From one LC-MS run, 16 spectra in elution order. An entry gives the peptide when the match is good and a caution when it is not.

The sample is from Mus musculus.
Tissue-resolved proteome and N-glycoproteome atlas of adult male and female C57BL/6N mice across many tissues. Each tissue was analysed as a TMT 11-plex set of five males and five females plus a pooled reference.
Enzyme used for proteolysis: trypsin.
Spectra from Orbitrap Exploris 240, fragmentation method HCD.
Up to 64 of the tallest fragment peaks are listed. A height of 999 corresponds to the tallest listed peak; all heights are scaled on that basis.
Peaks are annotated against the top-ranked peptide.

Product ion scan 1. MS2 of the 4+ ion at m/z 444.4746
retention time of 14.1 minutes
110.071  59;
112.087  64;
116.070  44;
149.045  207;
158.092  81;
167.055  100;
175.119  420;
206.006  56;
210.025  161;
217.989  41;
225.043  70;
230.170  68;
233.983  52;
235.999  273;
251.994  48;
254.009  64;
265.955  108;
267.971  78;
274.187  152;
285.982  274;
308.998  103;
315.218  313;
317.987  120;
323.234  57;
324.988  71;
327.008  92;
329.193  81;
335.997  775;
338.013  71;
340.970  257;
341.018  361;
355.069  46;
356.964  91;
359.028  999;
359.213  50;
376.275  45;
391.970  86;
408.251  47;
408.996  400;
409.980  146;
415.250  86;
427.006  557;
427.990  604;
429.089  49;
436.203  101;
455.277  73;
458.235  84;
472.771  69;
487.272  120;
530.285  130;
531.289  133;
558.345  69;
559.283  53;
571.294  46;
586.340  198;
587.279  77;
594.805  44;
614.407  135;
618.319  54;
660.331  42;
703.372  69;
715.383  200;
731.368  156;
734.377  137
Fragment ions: 175.119 y1; 315.218 y3²⁺; 408.251 y5²⁺; 472.771 y6²⁺; 530.285 y7²⁺; 594.805 y8²⁺; 329.193 b3; 458.235 b4; 587.279 b5; 158.092 y1-NH3; 559.283 a5; 112.087 immonium R-NH3; 230.170 cleaved tag
Shortlist:
1. RTAEEEDEADPK[+229.1629]R: 90%

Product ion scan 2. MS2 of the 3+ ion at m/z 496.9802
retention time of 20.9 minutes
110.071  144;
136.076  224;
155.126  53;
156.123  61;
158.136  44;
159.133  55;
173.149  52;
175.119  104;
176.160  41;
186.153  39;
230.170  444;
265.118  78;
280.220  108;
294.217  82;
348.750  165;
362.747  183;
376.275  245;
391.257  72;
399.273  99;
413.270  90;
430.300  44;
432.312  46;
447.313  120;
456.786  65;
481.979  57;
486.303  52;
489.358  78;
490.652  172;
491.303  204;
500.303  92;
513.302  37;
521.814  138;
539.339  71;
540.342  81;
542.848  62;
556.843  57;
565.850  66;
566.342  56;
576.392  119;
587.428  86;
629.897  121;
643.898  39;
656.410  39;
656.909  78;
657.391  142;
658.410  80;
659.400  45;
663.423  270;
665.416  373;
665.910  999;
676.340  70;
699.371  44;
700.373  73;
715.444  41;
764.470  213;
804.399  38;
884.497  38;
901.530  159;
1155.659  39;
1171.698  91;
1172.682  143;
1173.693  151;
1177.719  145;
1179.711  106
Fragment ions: 376.275 y1; 447.313 y2; 521.814 b8²⁺; 629.897 y8-NH3²⁺; 658.410 y9-NH3²⁺; 513.302 b8-NH3²⁺; 491.303 parent-NH3³⁺; 230.170 cleaved tag
Shortlist:
1. RGATAIK[+229.1629]DAK[+229.1629]: 35%

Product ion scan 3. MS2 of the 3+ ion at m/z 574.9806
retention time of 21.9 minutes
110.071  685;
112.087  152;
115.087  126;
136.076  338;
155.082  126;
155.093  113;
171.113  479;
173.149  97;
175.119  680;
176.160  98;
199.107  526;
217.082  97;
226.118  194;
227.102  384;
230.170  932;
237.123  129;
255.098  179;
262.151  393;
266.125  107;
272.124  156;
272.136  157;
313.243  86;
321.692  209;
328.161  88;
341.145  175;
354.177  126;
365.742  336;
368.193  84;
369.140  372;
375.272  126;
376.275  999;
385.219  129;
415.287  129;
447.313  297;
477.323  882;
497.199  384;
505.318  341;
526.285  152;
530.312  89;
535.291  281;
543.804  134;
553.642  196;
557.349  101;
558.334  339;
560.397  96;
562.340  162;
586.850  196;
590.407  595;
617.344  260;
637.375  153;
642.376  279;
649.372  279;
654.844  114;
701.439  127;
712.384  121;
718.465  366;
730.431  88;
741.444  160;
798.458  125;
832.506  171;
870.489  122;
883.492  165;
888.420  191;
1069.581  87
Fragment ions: 376.275 y1; 447.313 y2; 562.340 y3; 649.372 y4; 617.344 b4; 730.431 b5; 230.170 cleaved tag
Shortlist:
1. SDGK[+229.1629]ISEQSDAK[+229.1629]: 90%

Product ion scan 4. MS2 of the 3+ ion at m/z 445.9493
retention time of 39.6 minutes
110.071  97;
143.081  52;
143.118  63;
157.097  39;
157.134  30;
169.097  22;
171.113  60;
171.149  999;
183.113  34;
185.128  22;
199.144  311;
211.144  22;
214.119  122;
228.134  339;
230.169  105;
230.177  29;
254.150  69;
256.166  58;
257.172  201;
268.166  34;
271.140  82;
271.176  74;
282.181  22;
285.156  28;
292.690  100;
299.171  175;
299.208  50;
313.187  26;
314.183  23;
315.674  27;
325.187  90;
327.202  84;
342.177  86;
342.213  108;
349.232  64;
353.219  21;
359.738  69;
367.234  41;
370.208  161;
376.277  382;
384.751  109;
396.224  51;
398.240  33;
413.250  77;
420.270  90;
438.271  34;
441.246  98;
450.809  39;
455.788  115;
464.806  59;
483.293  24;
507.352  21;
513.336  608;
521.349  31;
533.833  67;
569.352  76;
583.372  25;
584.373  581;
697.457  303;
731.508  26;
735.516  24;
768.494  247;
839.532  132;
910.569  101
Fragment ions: 376.277 y1; 513.336 y2; 257.172 y2²⁺; 584.373 y3; 292.690 y3²⁺; 697.457 y4; 349.232 y4²⁺; 768.494 y5; 384.751 y5²⁺; 839.532 y6; 420.270 y6²⁺; 910.569 y7; 455.788 y7²⁺; 533.833 y9²⁺; 569.352 y10²⁺; 199.144 b2; 327.202 b4; 171.149 a2; 299.208 a4; 143.081 internal AA; 143.118 internal VA-CO; 157.097 internal GV; 157.134 internal AL-CO; 171.113 internal VA; 185.128 internal AL; 214.119 internal AAA; 228.134 internal VAG; 256.166 internal AAL; 299.171 internal AGVA; 313.187 internal VAAA; 110.071 immonium H; 230.169 cleaved tag
Shortlist:
1. VVAGVAAALAHK[+229.1629]: 99%

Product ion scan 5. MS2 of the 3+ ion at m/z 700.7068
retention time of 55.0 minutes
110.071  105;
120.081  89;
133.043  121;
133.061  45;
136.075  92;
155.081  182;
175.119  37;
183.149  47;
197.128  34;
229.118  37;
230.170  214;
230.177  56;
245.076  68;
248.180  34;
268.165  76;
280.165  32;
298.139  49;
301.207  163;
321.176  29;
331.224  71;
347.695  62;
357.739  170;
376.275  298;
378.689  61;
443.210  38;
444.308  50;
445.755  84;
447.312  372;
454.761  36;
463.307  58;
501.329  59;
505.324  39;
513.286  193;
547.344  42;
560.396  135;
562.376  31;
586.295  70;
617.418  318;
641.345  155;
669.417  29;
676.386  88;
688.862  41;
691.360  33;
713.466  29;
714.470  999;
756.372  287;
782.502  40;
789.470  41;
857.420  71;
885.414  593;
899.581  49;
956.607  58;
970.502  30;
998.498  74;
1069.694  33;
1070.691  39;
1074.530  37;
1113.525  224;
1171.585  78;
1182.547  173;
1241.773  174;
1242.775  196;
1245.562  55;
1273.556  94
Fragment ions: 376.275 y1; 447.312 y2; 560.396 y3; 617.418 y4; 714.470 y5; 357.739 y5²⁺; 301.207 b1; 513.286 b3; 641.345 b4; 756.372 b5; 885.414 b6; 998.498 b7; 1113.525 b8; 1273.556 b9; 857.420 a6; 970.502 a7; 1245.562 a9; 155.081 internal PG; 229.118 internal ID; 245.076 internal DE; 268.165 internal LPG; 133.043 immonium C(cam); 230.170 cleaved tag
Shortlist:
1. [+229.1629]-APDQDEIDC[+57.0215]LPGLAK[+229.1629]: 99%

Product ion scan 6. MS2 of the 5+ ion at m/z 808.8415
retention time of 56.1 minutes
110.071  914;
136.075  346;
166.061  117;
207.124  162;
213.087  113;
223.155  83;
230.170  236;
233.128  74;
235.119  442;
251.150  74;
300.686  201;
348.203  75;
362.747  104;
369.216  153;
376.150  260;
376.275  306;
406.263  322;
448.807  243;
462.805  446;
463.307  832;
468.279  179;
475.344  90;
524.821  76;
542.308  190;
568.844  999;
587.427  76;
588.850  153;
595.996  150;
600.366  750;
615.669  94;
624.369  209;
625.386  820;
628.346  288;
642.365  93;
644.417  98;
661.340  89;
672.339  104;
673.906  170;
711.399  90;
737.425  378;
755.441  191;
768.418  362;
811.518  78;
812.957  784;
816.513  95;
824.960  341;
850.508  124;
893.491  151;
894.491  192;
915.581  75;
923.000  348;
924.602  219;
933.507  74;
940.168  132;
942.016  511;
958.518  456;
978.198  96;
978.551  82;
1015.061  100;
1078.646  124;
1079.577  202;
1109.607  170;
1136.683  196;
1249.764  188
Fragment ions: 376.275 y1; 463.307 y2; 600.366 y3; 300.686 y3²⁺; 737.425 y4; 369.216 y4²⁺; 850.508 y5; 1109.607 y7; 711.399 y10²⁺; 768.418 y11²⁺; 824.960 y12²⁺; 893.491 y13²⁺; 595.996 y13³⁺; 942.016 y14²⁺; 628.346 y14³⁺; 587.427 b1; 362.747 b2²⁺; 811.518 b3; 406.263 b3²⁺; 924.602 b4; 462.805 b4²⁺; 1136.683 b6; 568.844 b6²⁺; 1249.764 b7; 625.386 b7²⁺; 673.906 b8²⁺; 755.441 b9²⁺; 812.957 b10²⁺; 542.308 b10³⁺; 894.491 b11²⁺; 923.000 b12²⁺; 615.669 b12³⁺; 958.518 b13²⁺; 1015.061 b14²⁺; 1079.577 b15²⁺; 940.168 b21³⁺; 223.155 y2-H2O²⁺; 933.507 y14-NH3²⁺; 207.124 internal PH-CO; 213.087 internal PD; 235.119 internal PH; 251.150 internal HI; 348.203 internal PHI; 376.150 internal PYD; 661.340 internal PHINAQ; 110.071 immonium H; 136.075 immonium Y; 230.170 cleaved tag
Shortlist:
1. [+229.1629]-K[+229.1629]HSLPDLPYDYGALEPHINAQIMQLHHSK[+229.1629]: 99%

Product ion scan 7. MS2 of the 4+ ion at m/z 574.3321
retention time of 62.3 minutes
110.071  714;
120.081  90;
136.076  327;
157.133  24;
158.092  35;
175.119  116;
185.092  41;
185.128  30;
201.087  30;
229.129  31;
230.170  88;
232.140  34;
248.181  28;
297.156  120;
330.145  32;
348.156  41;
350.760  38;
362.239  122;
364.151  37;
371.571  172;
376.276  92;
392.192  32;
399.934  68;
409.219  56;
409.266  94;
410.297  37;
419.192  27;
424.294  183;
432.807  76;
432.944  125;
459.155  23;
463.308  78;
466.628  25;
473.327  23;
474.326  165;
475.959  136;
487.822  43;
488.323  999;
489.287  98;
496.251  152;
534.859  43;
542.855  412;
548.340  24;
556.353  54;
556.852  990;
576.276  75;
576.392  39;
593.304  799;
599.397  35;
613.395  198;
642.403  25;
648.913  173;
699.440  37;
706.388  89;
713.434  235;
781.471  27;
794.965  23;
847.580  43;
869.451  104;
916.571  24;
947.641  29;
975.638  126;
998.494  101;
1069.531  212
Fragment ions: 175.119 y1; 409.219 y3; 496.251 y4; 593.304 y5; 297.156 y5²⁺; 706.388 y6; 869.451 y7; 998.494 y8; 1069.531 y9; 350.760 b2²⁺; 847.580 b3; 424.294 b3²⁺; 975.638 b4; 488.323 b4²⁺; 556.852 b5²⁺; 371.571 b5³⁺; 613.395 b6²⁺; 409.266 b6³⁺; 648.913 b7²⁺; 432.944 b7³⁺; 713.434 b8²⁺; 475.959 b8³⁺; 794.965 b9²⁺; 158.092 y1-NH3; 229.129 y2-NH3; 392.192 y3-NH3; 576.276 y5-NH3; 548.340 b5-NH3²⁺; 947.641 a4; 157.133 internal IA-CO; 185.092 internal PS; 185.128 internal IA; 201.087 internal AE; 330.145 internal PSY-H2O; 348.156 internal PSY; 364.151 internal AEY; 419.192 internal PSYA; 110.071 immonium H; 120.081 immonium F; 136.076 immonium Y; 230.170 cleaved tag
Shortlist:
1. [+229.1629]-K[+229.1629]LFQHIAEYLPSYAR: 99%

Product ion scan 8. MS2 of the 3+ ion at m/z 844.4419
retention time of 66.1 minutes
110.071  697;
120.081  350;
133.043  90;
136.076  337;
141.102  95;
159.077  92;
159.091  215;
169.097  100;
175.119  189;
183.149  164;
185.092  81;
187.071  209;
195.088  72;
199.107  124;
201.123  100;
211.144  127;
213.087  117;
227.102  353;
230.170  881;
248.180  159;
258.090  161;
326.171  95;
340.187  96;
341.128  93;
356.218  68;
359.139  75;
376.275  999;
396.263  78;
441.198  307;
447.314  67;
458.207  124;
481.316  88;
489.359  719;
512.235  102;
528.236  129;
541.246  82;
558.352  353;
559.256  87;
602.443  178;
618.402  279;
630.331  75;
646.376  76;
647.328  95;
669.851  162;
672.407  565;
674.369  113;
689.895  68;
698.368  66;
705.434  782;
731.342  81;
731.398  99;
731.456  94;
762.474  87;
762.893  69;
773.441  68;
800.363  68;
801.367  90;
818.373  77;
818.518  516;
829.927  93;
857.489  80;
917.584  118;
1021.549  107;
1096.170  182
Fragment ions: 376.275 y1; 489.359 y2; 618.402 y3; 705.434 y4; 818.518 y5; 917.584 y6; 187.071 b2; 159.077 a2; 326.171 internal EVP; 341.128 internal PC[+57.0215]T-H2O; 359.139 internal PC[+57.0215]T; 441.198 internal PLDD; 458.207 internal VPC[+57.0215]T; 512.235 internal PLDDA; 559.256 internal PC[+57.0215]TVT; 133.043 immonium C(cam); 230.170 cleaved tag
Shortlist:
1. GEVPC[+57.0215]TVTTASPLDDAVLSELK[+229.1629]: 90%

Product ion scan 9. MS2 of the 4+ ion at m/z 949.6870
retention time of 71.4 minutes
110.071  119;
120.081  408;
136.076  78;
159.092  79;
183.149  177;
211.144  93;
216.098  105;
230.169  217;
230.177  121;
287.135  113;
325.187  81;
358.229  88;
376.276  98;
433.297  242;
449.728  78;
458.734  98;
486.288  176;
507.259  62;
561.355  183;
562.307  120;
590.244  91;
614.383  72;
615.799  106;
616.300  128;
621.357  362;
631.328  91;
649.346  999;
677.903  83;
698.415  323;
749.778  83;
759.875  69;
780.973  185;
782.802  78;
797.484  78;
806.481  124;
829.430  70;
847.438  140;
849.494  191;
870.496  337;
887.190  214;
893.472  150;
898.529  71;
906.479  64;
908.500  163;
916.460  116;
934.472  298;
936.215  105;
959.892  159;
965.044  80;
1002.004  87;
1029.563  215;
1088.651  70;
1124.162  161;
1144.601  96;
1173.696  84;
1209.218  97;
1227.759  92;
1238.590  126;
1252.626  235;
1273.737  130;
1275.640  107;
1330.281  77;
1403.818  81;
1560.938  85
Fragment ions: 376.276 y1; 433.297 y2; 561.355 y3; 698.415 y4; 797.484 y5; 898.529 y6; 1029.563 y7; 1144.601 y8; 1275.640 y9; 759.875 y11²⁺; 358.229 b1; 486.288 b3; 649.346 b4; 893.472 b6; 1238.590 b9; 621.357 a4; 590.244 internal PFTED; 110.071 immonium H; 120.081 immonium F; 136.076 immonium Y; 159.092 immonium W; 230.169 cleaved tag
Shortlist:
1. [+229.1629]-QAGYPFTEDMN[+0.9840]GFQQEGFGWMDMTVHQGK[+229.1629]: 80%

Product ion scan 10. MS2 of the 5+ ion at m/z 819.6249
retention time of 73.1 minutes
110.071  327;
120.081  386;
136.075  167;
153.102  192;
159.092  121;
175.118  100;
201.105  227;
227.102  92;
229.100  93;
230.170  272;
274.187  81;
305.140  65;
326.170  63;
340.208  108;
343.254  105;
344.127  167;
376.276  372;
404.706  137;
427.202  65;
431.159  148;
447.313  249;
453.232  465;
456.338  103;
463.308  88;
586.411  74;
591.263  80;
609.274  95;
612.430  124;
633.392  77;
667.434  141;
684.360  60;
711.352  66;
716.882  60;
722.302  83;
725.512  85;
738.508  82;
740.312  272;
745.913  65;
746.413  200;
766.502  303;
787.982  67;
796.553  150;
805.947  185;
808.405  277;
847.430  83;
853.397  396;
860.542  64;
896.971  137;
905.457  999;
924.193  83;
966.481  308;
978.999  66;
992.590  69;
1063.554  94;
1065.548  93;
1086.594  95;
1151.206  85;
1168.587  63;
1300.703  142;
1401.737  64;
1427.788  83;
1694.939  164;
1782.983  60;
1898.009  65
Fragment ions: 175.118 y1; 274.187 y2; 711.352 y7; 808.405 y8; 404.706 y8²⁺; 905.457 y9; 453.232 y9²⁺; 609.274 b5; 305.140 b5²⁺; 740.312 b6; 853.397 b7; 427.202 b7²⁺; 966.481 b8; 1065.548 b9; 591.263 b5-H2O; 722.302 b6-H2O; 201.105 internal PM-CO; 229.100 internal PM; 344.127 internal PMD; 431.159 internal PMDS; 110.071 immonium H; 120.081 immonium F
Shortlist:
1. HQQQSMLLVPMDSPGITVIRPLSVFGLEDPPGGHGEVR: 90%

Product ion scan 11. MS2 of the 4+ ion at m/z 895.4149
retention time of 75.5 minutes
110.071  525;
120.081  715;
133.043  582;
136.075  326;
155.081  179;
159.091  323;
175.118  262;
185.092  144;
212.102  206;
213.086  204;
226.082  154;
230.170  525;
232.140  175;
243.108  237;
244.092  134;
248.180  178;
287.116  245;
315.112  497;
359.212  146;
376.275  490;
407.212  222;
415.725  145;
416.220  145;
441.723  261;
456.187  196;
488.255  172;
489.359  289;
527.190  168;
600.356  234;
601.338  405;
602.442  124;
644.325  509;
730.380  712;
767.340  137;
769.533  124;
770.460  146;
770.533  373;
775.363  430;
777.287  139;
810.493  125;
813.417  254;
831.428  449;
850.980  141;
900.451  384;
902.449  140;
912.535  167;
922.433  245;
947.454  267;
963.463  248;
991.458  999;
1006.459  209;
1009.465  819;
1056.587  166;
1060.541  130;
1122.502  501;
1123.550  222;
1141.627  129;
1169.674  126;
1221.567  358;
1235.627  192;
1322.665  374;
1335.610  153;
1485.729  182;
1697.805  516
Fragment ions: 175.118 y1; 232.140 y2; 644.325 y6; 775.363 y7; 922.433 y8; 1009.465 y9; 1235.627 y11; 1322.665 y12; 1485.729 y13; 1697.805 y15; 359.212 b1; 488.255 b2; 601.338 b3; 730.380 b4; 831.428 b5; 991.458 b6; 1122.502 b7; 1221.567 b8; 1335.610 b9; 813.417 b5-H2O; 963.463 a6; 185.092 internal PD-CO; 213.086 internal PD; 243.108 internal NQ; 315.112 internal GC[+57.0215]P; 110.071 immonium H; 120.081 immonium F; 133.043 immonium C(cam); 136.075 immonium Y; 230.170 cleaved tag
Shortlist:
1. [+229.1629]-EELETC[+57.0215]MVNQSP[+15.9949]GC[+57.0215]PDYSILSFMGAFHGR selected as M+1: 85%

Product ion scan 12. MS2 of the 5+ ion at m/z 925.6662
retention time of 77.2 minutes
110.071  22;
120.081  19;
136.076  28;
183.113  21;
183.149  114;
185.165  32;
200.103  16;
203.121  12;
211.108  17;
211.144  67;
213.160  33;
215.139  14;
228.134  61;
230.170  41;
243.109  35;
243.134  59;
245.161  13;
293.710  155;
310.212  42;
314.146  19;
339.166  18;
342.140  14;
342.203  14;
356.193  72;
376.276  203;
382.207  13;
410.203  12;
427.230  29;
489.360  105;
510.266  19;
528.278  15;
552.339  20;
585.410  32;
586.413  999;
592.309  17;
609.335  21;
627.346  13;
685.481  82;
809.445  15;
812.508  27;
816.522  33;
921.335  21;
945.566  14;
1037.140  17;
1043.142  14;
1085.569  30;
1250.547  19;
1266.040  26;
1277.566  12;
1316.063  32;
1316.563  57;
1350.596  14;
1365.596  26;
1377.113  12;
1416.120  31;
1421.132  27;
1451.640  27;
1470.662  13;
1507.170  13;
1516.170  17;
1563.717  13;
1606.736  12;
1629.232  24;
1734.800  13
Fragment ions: 376.276 y1; 489.360 y2; 586.413 y3; 293.710 y3²⁺; 685.481 y4; 816.522 y5; 945.566 y6; 228.134 b2; 356.193 b3; 427.230 b4; 528.278 b5; 627.346 b6; 1085.569 b10; 1563.717 b28²⁺; 1629.232 b29²⁺; 211.108 b2-NH3; 339.166 b3-NH3; 410.203 b4-NH3; 510.266 b5-H2O; 609.335 b6-H2O; 183.149 internal PI-CO; 185.165 internal IV-CO; 200.103 internal QA; 211.144 internal PI; 213.160 internal IV; 215.139 internal EI-CO; 243.109 internal NQ; 243.134 internal EI; 310.212 internal PIV; 314.146 internal NQA; 342.203 internal VLE; 552.339 internal PIVLE; 110.071 immonium H; 120.081 immonium F; 136.076 immonium Y; 230.170 cleaved tag
Shortlist:
1. LNQATVTSNRPGLFYGQC[+57.0215]SEIC[+57.0215]GSNHSFMPIVLEMVPLK[+229.1629]: 90%

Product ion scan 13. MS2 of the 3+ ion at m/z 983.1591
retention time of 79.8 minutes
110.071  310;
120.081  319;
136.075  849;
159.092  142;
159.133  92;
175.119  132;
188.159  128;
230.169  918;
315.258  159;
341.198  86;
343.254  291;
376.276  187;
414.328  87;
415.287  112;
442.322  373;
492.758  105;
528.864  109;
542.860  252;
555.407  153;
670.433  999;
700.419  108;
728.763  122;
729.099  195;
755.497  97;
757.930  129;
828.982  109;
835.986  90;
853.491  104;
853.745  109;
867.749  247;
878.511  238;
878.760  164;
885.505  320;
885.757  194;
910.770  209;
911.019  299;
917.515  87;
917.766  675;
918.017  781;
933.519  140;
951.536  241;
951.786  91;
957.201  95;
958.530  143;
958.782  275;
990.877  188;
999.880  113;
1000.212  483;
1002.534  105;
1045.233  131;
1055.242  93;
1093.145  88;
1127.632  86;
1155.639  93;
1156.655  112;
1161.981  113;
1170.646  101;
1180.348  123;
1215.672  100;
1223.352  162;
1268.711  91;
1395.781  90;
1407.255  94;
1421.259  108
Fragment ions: 175.119 y1; 341.198 b4²⁺; 1002.534 b7; 492.758 b7-H2O²⁺; 110.071 immonium H; 120.081 immonium F; 136.075 immonium Y; 230.169 cleaved tag
Shortlist:
1. [+229.1629]-SHQVSFSYFN[+0.9840]GFNSLLNNMELIR: 35%
2. [+229.1629]-GTLTYPASAVSNHRELSSGRQNC[+57.0215]GR: 5%

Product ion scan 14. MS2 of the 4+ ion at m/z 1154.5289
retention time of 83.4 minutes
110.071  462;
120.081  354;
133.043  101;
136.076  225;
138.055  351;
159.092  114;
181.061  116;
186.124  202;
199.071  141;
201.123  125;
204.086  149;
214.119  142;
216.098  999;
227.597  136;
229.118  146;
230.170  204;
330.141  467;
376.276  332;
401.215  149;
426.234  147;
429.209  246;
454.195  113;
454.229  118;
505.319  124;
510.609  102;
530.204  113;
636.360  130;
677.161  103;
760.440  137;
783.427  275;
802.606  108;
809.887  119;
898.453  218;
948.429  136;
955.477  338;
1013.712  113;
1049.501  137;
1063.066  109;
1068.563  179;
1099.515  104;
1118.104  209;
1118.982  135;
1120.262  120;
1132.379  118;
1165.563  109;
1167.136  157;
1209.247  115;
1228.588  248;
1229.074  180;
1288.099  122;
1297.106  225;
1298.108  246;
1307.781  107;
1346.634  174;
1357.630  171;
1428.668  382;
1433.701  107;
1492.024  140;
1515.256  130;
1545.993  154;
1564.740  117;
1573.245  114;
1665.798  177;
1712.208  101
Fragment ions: 376.276 y1; 505.319 y2; 636.360 y3; 783.427 y4; 898.453 y5; 955.477 y6; 1068.563 y7; 1228.588 y8; 1357.630 y9; 1428.668 y10; 1297.106 y21²⁺; 1346.634 y22²⁺; 1573.245 y26²⁺; 216.098 b2; 330.141 b3; 429.209 b4; 1288.099 y21-H2O²⁺; 1564.740 y26-NH3²⁺; 199.071 b2-NH3; 401.215 a4; 186.124 internal NV-CO; 201.123 internal EV-CO; 214.119 internal NV; 229.118 internal EV; 454.229 internal PENI; 110.071 immonium H; 120.081 immonium F; 133.043 immonium C(cam); 136.076 immonium Y; 230.170 cleaved tag
Shortlist:
1. SQNVSMESEVYDTPENIVHGSGSQLFDHVAEC[+57.0215]LGDFMEK[+229.1629]: 90%

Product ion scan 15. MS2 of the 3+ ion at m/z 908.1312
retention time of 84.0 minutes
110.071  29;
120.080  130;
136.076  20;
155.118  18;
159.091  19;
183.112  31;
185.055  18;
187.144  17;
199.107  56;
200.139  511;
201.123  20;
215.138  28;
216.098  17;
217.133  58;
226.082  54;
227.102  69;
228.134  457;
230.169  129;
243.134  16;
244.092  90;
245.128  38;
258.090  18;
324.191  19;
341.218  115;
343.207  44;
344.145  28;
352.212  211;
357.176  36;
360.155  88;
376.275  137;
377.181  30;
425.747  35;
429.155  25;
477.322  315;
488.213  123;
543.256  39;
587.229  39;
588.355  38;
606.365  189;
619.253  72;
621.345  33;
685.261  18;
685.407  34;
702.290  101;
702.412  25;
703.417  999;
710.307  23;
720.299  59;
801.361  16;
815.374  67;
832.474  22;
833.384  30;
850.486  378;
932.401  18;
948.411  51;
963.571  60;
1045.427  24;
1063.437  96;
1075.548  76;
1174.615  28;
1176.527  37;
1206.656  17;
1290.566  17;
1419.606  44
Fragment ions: 376.275 y1; 477.322 y2; 606.365 y3; 703.417 y4; 352.212 y4²⁺; 850.486 y5; 425.747 y5²⁺; 963.571 y6; 1206.656 y8; 228.134 b2; 341.218 b3; 588.355 y3-H2O; 685.407 y4-H2O; 343.207 y4-H2O²⁺; 832.474 y5-H2O; 324.191 b3-NH3; 200.139 a2; 187.144 internal TI-CO; 199.107 internal PE-CO; 215.138 internal TI; 216.098 internal DQ-CO; 217.133 internal PF-CO; 227.102 internal PE; 243.134 internal EI; 244.092 internal DQ; 245.128 internal PF; 344.145 internal IDD; 357.176 internal LNE; 360.155 internal PFD; 488.213 internal PFDQ; 619.253 internal PFDQM; 720.299 internal PFDQMT; 120.080 immonium F; 230.169 cleaved tag
Shortlist:
1. NIIPFDQMTIDDLNEIFPETK[+229.1629]: 90%

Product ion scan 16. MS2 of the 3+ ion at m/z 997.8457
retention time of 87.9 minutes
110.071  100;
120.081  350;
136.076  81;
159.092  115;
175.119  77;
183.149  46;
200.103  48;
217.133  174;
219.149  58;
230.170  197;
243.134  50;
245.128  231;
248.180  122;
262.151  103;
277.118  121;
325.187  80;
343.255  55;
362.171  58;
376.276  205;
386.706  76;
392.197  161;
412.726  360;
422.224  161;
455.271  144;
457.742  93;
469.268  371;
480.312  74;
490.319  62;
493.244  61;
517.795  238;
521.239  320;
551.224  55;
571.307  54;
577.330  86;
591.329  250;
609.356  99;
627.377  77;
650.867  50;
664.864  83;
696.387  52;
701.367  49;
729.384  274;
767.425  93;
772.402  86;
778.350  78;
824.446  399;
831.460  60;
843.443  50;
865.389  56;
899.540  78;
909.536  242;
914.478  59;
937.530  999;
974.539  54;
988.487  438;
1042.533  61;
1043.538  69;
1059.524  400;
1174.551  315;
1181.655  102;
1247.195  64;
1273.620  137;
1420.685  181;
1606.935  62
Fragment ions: 175.119 y1; 262.151 y2; 551.224 y4; 778.350 y6; 988.487 y8; 1059.524 y9; 1174.551 y10; 1273.620 y11; 1420.685 y12; 343.255 b1; 480.312 b2; 609.356 b3; 696.387 b4; 767.425 b5; 824.446 b6; 412.726 b6²⁺; 937.530 b7; 469.268 b7²⁺; 517.795 b8²⁺; 1181.655 b9; 591.329 b9²⁺; 664.864 b10²⁺; 729.384 b11²⁺; 909.536 a7; 217.133 internal PF-CO; 243.134 internal EI; 245.128 internal PF; 277.118 internal FE; 325.187 internal PLN; 362.171 internal FVD; 392.197 internal PFF; 521.239 internal PFFE; 110.071 immonium H; 120.081 immonium F; 230.170 cleaved tag
Shortlist:
1. [+229.1629]-IHESAGLPFFEIFVDAPLNIC[+57.0215]ESR selected as M+1: 99%